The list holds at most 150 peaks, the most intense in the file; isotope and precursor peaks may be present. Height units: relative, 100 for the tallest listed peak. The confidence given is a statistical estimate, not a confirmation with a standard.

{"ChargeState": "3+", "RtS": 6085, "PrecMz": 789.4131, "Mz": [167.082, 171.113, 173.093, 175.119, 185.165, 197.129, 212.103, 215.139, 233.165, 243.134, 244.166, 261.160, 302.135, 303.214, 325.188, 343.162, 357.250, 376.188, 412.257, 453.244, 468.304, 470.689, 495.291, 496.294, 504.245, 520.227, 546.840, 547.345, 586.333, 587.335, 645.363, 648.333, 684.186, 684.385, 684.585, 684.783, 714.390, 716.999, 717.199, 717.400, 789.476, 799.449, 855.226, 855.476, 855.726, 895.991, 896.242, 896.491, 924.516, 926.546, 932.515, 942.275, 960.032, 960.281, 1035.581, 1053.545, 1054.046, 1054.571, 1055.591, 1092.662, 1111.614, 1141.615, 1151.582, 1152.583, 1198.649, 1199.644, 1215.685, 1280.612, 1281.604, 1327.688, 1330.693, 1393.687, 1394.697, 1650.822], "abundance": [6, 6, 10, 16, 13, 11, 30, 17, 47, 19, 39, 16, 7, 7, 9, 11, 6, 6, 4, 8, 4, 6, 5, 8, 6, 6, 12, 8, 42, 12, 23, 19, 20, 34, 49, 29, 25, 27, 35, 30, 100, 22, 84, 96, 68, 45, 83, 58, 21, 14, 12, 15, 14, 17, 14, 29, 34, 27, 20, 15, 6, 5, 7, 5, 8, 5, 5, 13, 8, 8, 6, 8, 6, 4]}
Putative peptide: FIDQVIEKIEDFLQSEEKR, 90%
Modified residues: none
Chemical formula: C106H168N26O35
Calculated monoisotopic mass: 2365.2165 Da
Error: +0.4 ppm
Explained intensity: 16%
Cleavages seen: 11 of 18
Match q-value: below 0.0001
Order not fixed by the main ion series: F1-I2, V5-I6, E7-K8, F12-Q14, S15-E17
Matched peaks: 175.119 y1 +R | 303.214 y2 +K | 648.333 y5 +SEE | 1151.582 y9 | 1280.612 y10 +E | 1393.687 y11 +I | 1650.822 y13 +EK | 1053.545 y17++ | 261.160 b2 +FI | 376.188 b3 +D | 504.245 b4 +Q | 1330.693 b11 | 1198.649 b10-NH3 | 233.165 a2 | 1054.046 y17++ iso1 | 1152.583 y9 iso1 | 1199.644 b10-NH3 iso1 | 1281.604 y10 iso1 | 1394.697 y11 iso1

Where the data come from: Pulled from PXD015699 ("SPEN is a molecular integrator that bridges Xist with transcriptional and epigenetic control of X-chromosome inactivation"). The sample was sourced from Mus musculus. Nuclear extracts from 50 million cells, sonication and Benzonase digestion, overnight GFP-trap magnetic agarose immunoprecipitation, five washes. Experimental condition: material: nuclear extract; extract: GFP-trap immunoprecipitate. The protease used was trypsin. Fragmentation was carried out by HCD, with Q Exactive HF-X as the instrument.